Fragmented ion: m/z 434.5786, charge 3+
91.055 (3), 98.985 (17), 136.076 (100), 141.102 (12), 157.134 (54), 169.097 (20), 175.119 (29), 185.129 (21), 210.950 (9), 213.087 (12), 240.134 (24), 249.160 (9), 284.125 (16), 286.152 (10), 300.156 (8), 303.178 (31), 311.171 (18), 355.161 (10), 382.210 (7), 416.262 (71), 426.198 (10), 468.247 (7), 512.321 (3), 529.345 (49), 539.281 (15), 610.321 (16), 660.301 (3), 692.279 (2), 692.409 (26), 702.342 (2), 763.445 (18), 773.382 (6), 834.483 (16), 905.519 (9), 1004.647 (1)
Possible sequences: {"ALDPAAAYLLQR": "99%"}
Elemental formula: C59H96N16O17
Precursor mass error: +0.0 ppm
Bonds covered: 10 of 11
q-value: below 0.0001
Peak assignments:
- 136.076: immonium Y
- 141.102: internal-PA-28
- 157.134: a(2)
- 169.097: internal-PA
- 175.119: y(1)
- 185.129: b(2)
- 213.087: internal-DP
- 240.134: internal-PAA
- 284.125: internal-DPA
- 286.152: y(2)-17
- 300.156: b(3)
- 303.178: y(2)
- 311.171: internal-PAAA
- 355.161: internal-DPAA
- 416.262: y(3)
- 468.247: b(5)
- 512.321: y(4)-17
- 529.345: y(4)
- 539.281: b(6)
- 610.321: b(7)
- 692.409: y(5)
- 763.445: y(6)
- 773.382: b(8)
- 834.483: y(7)
- 905.519: y(8)

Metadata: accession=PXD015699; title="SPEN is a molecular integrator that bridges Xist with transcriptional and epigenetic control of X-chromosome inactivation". Taxonomy: Mus musculus. Recorded for this sample: material: nuclear extract; extract: GFP-trap immunoprecipitate. Digest: trypsin. Which instrument and fragmentation? Q Exactive HF-X and HCD.